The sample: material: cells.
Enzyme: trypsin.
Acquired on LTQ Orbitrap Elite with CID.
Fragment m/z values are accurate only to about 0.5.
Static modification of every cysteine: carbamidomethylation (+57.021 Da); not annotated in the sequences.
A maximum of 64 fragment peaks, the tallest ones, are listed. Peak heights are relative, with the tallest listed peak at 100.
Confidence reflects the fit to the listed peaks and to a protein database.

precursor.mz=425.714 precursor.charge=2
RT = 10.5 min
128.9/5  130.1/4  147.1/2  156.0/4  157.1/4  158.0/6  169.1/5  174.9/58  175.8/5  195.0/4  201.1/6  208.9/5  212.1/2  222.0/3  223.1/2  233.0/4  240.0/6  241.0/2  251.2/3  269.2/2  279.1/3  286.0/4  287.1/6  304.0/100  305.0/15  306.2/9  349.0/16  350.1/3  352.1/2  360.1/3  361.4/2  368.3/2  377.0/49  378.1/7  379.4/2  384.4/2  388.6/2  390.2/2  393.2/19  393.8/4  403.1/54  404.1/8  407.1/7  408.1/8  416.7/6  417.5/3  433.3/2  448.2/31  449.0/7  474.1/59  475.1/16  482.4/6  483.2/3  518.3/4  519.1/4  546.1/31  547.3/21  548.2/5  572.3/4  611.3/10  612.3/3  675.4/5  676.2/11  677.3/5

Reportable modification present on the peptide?
Yes, it has cyclisation to pyroglutamate on the N-terminus.

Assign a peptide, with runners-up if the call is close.
[Gln->pyro-Glu]-QQHAVER
Chance of being right: 99%

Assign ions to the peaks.
y1 174.9; y2 304.0; y3 403.1; y4 474.1; y5 611.3; b2 240.0; b3 377.0; b4 448.2; b6 676.2; y1-NH3 158.0; b2-H2O 222.0; b3-NH3 360.1; a2 212.1; a3 349.0; b3 13C 378.1; y3 13C 404.1; b4 13C 449.0; y4 13C 475.1; y5 13C 612.3; b6 13C 677.3

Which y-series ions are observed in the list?
y1, y2, y3, y4 and y5.